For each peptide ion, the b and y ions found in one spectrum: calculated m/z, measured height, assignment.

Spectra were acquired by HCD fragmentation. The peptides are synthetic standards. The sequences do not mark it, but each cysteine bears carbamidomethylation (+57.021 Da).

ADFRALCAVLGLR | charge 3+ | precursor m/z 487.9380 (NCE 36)
1. [175.119,28] = y1
2. [187.071,7] = b2
3. [288.203,5] = y2
4. [337.685,3] = b6++
5. [345.224,53] = y3
6. [417.700,3] = b7++
7. [458.309,100] = y4
8. [490.241,7] = b4
9. [557.377,32] = y5
10. [561.278,11] = b5
11. [564.837,5] = y10++
12. [628.414,30] = y6
13. [638.371,26] = y11++
14. [674.362,23] = b6
15. [695.885,9] = y12++
16. [788.445,12] = y7
17. [834.393,14] = b7
18. [905.430,27] = b8
19. [972.566,3] = y9
20. [1004.498,6] = b9

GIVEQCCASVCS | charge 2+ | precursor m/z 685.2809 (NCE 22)
1. [171.113,9] = b2
2. [266.081,100] = y2
3. [270.181,18] = b3
4. [365.149,12] = y3
5. [399.224,15] = b4
6. [452.181,10] = y4
7. [527.282,8] = b5
8. [683.249,9] = y6
9. [687.313,11] = b6
10. [843.279,8] = y7
11. [918.381,16] = b8
12. [971.338,11] = y8
13. [1005.413,17] = b9
14. [1104.481,40] = b10

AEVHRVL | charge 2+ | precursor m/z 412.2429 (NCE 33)
1. [132.102,17] = y1
2. [201.087,50] = b2
3. [262.669,54] = y4++
4. [297.161,12] = b5++
5. [300.155,3] = b3
6. [312.203,28] = y5++
7. [376.724,5] = y6++
8. [387.271,31] = y3
9. [524.330,100] = y4
10. [593.315,7] = b5
11. [623.399,82] = y5
12. [692.384,4] = b6
13. [752.441,18] = y6

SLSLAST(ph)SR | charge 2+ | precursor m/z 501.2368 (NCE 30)
1. [175.119,26] = y1
2. [201.123,81] = b2
3. [262.151,20] = y2
4. [288.155,28] = b3
5. [530.197,14] = y4
6. [601.234,75] = y5
7. [714.318,17] = y6
8. [801.350,100] = y7

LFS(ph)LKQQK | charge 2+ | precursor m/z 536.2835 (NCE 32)
1. [147.113,69] = y1
2. [261.160,65] = b2
3. [275.171,28] = y2
4. [403.230,63] = y3
5. [406.207,28] = y6++
6. [428.158,22] = b3
7. [479.742,15] = y7++
8. [531.325,92] = y4
9. [644.409,100] = y5
10. [797.396,4] = b6
11. [811.407,73] = y6
12. [925.454,6] = b7
13. [958.476,6] = y7

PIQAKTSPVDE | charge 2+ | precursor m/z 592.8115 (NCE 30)
1. [148.060,80] = y1
2. [211.144,68] = b2
3. [263.087,44] = y2
4. [339.203,36] = b3
5. [410.240,20] = b4
6. [459.209,33] = y4
7. [461.771,16] = b9++
8. [519.285,47] = b10++
9. [726.414,15] = b7
10. [775.383,23] = y7
11. [846.420,28] = y8
12. [922.536,22] = b9
13. [974.479,100] = y9
14. [1087.563,41] = y10